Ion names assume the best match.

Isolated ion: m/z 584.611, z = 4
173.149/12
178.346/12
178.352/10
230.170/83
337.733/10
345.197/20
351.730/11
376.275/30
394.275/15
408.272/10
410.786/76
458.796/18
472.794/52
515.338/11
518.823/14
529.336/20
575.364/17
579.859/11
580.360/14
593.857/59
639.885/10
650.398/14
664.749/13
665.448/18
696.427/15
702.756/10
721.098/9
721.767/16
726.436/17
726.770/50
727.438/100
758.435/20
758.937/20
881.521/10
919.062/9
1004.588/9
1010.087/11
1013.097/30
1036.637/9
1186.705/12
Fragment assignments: [(230.170, "intact tag"), (410.786, "y3++"), (593.857, "b6++"), (472.794, "b4++"), (376.275, "y1"), (758.937, "b9++ 13C"), (345.197, "b1"), (529.336, "b5++"), (758.435, "b9++"), (575.364, "y6++"), (696.427, "y8++"), (518.823, "y5++"), (650.398, "b7++"), (580.360, "precursor-NH3++++"), (1186.705, "b6"), (351.730, "b2++"), (408.272, "b3++"), (639.885, "y7++"), (1036.637, "y5")]
Top hit: [TMT6plex]-DK[TMT6plex]LELEITDSK[TMT6plex]K[TMT6plex]
Reliability: confident, 99%
Modified residues: a TMT 6/10/11-plex tag on the N-terminus, a TMT 6/10/11-plex tag on K2, a TMT 6/10/11-plex tag on K11 and a TMT 6/10/11-plex tag on K12
Molecular formula: C93[13C]16H187N19[15N]4O31
Calculated mass: 2334.4182 Da
Bonds covered: 9 of 11
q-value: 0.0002
From protein: General vesicular transport factor p115 (USO1, O60763)
Protein positions: 893-904
Taxon: Homo sapiens
Residues the ladder does not order: T8-D9, S10-K11

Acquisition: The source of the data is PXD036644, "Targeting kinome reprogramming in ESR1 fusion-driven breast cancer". Species listed for the study: Homo sapiens and Mus musculus. Sample details: material: patient-derived xenograft tumor; clinical group: ER-positive breast cancer; fraction: 05. Proteins were digested with trypsin. The instrument in this experiment was LTQ Orbitrap; ions were fragmented by HCD.